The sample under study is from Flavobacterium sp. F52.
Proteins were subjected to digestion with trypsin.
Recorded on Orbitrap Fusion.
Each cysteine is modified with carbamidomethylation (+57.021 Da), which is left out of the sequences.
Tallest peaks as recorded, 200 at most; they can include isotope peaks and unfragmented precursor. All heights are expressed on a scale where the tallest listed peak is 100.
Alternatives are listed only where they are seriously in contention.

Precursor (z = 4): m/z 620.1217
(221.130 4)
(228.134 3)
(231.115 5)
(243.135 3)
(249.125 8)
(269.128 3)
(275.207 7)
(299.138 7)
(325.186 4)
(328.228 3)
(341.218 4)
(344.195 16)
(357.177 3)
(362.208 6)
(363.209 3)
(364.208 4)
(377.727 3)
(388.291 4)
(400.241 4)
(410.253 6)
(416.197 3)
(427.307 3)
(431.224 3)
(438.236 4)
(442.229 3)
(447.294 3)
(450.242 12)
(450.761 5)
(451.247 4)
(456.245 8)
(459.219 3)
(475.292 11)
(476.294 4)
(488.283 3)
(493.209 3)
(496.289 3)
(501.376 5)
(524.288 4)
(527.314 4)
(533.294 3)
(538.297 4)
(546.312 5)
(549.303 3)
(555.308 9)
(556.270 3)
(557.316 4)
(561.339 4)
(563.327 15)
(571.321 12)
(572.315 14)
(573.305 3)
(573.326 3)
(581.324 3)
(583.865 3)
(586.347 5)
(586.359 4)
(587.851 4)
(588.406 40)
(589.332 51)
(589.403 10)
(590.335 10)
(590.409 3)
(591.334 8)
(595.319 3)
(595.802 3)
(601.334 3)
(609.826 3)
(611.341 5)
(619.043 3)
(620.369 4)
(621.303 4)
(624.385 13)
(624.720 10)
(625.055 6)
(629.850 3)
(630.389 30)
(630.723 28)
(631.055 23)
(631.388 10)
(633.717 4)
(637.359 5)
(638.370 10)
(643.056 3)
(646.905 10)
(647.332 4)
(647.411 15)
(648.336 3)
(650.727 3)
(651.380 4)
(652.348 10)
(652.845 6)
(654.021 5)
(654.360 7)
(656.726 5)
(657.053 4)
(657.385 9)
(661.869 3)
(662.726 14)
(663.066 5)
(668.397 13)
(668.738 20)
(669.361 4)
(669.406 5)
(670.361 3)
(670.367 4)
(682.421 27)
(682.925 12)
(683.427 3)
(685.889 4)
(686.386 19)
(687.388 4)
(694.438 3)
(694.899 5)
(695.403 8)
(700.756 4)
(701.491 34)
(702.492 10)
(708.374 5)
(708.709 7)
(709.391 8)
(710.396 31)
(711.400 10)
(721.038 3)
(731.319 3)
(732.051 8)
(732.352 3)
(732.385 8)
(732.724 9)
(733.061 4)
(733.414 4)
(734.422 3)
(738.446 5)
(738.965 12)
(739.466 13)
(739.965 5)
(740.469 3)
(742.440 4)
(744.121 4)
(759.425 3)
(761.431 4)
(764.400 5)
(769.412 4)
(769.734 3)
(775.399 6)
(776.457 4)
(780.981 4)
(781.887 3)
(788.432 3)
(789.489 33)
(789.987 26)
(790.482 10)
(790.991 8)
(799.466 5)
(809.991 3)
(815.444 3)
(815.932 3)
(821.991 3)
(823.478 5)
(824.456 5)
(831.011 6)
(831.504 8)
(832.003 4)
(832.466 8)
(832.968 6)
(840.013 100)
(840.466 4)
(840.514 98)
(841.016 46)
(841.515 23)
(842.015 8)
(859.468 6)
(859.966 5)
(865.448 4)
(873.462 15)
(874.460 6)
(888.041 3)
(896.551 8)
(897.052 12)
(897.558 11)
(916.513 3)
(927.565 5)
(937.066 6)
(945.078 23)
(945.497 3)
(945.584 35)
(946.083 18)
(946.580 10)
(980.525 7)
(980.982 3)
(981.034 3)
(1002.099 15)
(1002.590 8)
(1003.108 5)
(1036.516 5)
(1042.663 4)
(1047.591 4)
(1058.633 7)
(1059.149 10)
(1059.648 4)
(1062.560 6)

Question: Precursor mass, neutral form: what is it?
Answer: A neutral mass of 2476.458 Da follows from (m/z − 1.00728) × 4.

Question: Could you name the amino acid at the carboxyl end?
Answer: Lysine, written K.

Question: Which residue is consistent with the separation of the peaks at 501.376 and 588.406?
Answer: Between the peaks lies a gap of 87.030, matching serine (S), for which the residue mass is 87.032.

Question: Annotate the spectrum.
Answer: a2 at 221.130; int. LN at 228.134; b2-H2O at 231.115; b2 at 249.125; y2 at 275.207; int. LNP at 325.186; int. ILN at 341.218; b3-H2O at 344.195; b3 at 362.208; y3 at 388.291; a4 at 447.294; b4 at 475.292; b4 iso1 at 476.294; y4 at 501.376; a5 at 561.339; b5-H2O at 571.321; b5-NH3 at 572.315; y5 at 588.406; b5 at 589.332; b5 iso1 at 590.335; b5 iso2 at 591.334; y17^3+ at 630.389; y17^3+ iso1 at 630.723; y17^3+ iso2 at 631.055; y17^3+ iso3 at 631.388; y11^2+ at 646.905; y11^2+ iso1 at 647.411; b12^2+ at 661.869; y18^3+ at 668.397; y18^3+ iso1 at 668.738; b6-NH3 at 669.361; b6-NH3 iso1 at 670.361; y12^2+ at 682.421; y12^2+ iso1 at 682.925; y12^2+ iso2 at 683.427; b6 at 686.386; b6 iso1 at 687.388; y6 at 701.491; y6 iso1 at 702.492; y13^2+ at 738.965; y13^2+ iso1 at 739.466; y13^2+ iso2 at 739.965; y13^2+ iso3 at 740.469; y14-NH3^2+ at 780.981; y14^2+ at 789.489; y14^2+ iso1 at 789.987; y14^2+ iso2 at 790.482; y14^2+ iso3 at 790.991; b7 at 799.466; y15-H2O^2+ at 831.011; y15-NH3^2+ at 831.504; y15-NH3^2+ iso1 at 832.003; b15^2+ at 832.466; b15^2+ iso1 at 832.968; y15^2+ at 840.013; y15^2+ iso1 at 840.514; y15^2+ iso2 at 841.016; y15^2+ iso3 at 841.515; y16-NH3^2+ at 888.041; y16^2+ at 896.551; y16^2+ iso1 at 897.052; y16^2+ iso2 at 897.558; y17^2+ at 945.078; y17^2+ iso1 at 945.584; y17^2+ iso2 at 946.083; y17^2+ iso3 at 946.580; y18^2+ at 1002.099; y9 at 1042.663; y19^2+ at 1058.633

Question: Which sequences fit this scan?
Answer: FTILNPLTTIAHINNILSIIKK, 90%
Probable co-eluting peptide: ENIVVPGIYYFIFQR (3+), giving b3 at 357.177; y3 at 450.242; b4 at 456.245; y4 at 563.327; b7 at 709.391; y5 at 710.396; y6 at 873.462; y7 at 1036.516